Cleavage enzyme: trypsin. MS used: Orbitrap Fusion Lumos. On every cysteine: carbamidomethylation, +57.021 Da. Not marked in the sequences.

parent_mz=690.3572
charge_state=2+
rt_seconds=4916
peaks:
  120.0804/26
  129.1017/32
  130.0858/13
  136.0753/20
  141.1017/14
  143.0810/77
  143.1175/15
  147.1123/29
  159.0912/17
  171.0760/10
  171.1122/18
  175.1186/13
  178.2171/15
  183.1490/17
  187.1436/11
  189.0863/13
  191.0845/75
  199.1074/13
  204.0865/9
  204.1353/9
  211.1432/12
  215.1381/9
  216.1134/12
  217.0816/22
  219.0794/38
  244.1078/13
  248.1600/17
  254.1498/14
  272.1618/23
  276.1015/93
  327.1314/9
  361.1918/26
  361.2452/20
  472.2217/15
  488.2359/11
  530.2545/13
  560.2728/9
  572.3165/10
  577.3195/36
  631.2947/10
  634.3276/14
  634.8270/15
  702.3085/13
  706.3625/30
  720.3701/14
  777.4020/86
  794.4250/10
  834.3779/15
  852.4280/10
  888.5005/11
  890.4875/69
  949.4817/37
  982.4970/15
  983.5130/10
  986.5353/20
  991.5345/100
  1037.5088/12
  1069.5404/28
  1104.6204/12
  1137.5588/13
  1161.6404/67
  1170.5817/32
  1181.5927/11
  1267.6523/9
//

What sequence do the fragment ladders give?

The precursor at m/z 690.3572, charge 2+, has a neutral mass of 1378.700 Da.

Start at 19.018 (water plus a proton) and follow the y series from the C-terminus:
y1 147.1123: +128.0945 = K
y2 248.1600: +101.0477 = T
y3 361.2452: +113.0852 = L/I
y5 577.3195: +216.0743 = a gap consistent with D + T, or E + S
y6 706.3625: +129.0430 = E
y7 777.4020: +71.0395 = A
y8 890.4875: +113.0855 = L/I
y9 991.5345: +101.0470 = T
y10 1104.6204: +113.0859 = L/I
y11 1161.6404: +57.0200 = G
Last y ion to whole peptide (MH+): 218.07 = a gap consistent with A + M(+15.99), or M + S

Beginning at a proton (1.007), read the b ions from the N-terminus:
b2 219.0794: +218.0721 = a gap consistent with A + M(+15.99), or M + S
b3 276.1015: +57.0221 = G

What the steps support is [218.0721]GLTLAE[216.0743]LTK; they leave the rest open. Mass does not tell L from I, so L stands for either.

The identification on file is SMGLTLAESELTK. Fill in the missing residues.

- SM: calculated 218.073, observed 218.0721
- SE: calculated 216.075, observed 216.0743
Total: 1378.701 Da calculated, 1378.700 Da from the precursor.

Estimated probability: 0.99
Assigned peaks: 147.1123 -> y1, 248.1600 -> y2, 361.2452 -> y3, 577.3195 -> y5, 706.3625 -> y6, 777.4020 -> y7, 890.4875 -> y8, 991.5345 -> y9, 1104.6204 -> y10, 1161.6404 -> y11, 219.0794 -> b2, 276.1015 -> b3, 129.1017 -> y1-H2O, 130.0858 -> y1-NH3, 572.3165 -> y11-H2O++, 472.2217 -> b5-H2O, 191.0845 -> a2, 143.1175 -> internal GL-CO, 171.1122 -> internal GL, 187.1436 -> internal LT-CO, 189.0863 -> internal ES-CO, 215.1381 -> internal LT, 217.0816 -> internal ES, 254.1498 -> internal GLT-H2O, 272.1618 -> internal GLT